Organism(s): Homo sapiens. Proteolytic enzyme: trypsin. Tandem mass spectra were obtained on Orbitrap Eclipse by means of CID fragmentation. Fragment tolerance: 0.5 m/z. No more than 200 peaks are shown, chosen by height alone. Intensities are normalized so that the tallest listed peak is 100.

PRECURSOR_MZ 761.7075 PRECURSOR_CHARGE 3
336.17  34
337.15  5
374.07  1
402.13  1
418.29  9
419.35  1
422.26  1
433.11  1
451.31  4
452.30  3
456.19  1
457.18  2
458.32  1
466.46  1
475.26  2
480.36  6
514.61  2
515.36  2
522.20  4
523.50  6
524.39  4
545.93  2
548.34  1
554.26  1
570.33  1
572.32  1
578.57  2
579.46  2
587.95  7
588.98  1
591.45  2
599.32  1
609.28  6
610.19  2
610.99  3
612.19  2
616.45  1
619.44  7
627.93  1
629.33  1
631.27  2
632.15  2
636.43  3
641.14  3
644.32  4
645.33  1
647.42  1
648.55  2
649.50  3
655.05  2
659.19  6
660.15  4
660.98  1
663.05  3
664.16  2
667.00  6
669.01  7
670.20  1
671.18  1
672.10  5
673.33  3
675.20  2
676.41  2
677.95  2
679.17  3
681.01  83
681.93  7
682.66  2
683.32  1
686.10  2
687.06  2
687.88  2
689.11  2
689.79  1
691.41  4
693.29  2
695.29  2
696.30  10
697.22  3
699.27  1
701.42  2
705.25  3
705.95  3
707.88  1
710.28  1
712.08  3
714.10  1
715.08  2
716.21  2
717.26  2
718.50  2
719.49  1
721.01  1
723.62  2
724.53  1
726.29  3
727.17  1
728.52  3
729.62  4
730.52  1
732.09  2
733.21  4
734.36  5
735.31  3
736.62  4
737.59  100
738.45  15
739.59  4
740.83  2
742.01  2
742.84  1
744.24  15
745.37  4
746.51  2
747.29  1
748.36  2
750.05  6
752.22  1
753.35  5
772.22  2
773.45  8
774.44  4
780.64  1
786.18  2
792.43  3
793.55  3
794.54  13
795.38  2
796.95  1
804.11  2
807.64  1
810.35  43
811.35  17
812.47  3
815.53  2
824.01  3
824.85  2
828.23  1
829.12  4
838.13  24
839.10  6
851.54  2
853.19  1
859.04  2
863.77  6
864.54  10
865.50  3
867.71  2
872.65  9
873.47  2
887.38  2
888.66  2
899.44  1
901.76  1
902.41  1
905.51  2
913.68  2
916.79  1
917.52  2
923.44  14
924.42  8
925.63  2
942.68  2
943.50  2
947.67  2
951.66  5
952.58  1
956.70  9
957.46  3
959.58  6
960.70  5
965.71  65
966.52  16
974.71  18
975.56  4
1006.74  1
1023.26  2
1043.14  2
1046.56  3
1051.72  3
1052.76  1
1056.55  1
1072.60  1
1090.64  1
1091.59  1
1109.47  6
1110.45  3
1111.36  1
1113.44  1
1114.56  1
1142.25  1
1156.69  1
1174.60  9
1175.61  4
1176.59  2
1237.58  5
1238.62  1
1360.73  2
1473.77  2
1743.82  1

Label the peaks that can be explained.
y3+: 336.17
y4+: 522.20
y5+: 609.28
y6+: 696.30
y7+: 753.35
y8+: 810.35
y9+: 923.44
y10+: 1109.47
y11+: 1237.58
b1+: 418.29
b3+: 644.32
b4+: 773.45
b5+: 959.58
b6+: 1046.56
b7+: 1174.60
b8++: 681.01
b9++: 737.59
b11++: 794.54
b12++: 838.13
b14++: 974.71
b13-H2O++: 872.65
b14-H2O++: 965.71
b1+ M+1: 419.35
y5+ M+1: 610.19
b3+ M+1: 645.33
y6+ M+1: 697.22
b4+ M+1: 774.44
y8+ M+1: 811.35
y9+ M+1: 924.42
y10+ M+1: 1110.45
b7+ M+1: 1175.61
y11+ M+1: 1238.62

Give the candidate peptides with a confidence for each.
[TMTpro]-LPEEWSQWLGGSSWPGY
Confidence in the match: 99%

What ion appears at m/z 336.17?
The identity of the m/z 336.17 peak is y3+: the last 3 residues (PGY), charge 1+.